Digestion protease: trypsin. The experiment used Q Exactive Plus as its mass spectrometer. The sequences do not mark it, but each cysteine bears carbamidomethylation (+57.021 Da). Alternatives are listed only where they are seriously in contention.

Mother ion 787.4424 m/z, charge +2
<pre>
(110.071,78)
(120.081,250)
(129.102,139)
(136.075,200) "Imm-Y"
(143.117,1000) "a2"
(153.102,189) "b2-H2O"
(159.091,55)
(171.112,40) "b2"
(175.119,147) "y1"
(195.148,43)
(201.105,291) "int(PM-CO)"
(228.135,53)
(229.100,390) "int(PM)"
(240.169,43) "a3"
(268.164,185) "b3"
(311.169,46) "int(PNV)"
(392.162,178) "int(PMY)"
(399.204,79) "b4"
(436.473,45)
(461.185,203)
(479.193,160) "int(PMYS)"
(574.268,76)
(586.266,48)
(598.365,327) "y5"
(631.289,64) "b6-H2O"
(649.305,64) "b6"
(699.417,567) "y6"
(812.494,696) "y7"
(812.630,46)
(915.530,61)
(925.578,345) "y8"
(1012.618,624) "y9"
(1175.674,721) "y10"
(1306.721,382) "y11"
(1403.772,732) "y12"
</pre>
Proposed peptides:
#1 GIPMYSIITPNVLR, probability 99%
Modifications: none | Formula: C72H120N18O19S | Explained intensity: 87% | Bonds covered: 9 of 13 | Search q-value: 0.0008 | Cleavage: one end was not made by the enzyme | Order not fixed by the main ion series: G1-I2, P10-L13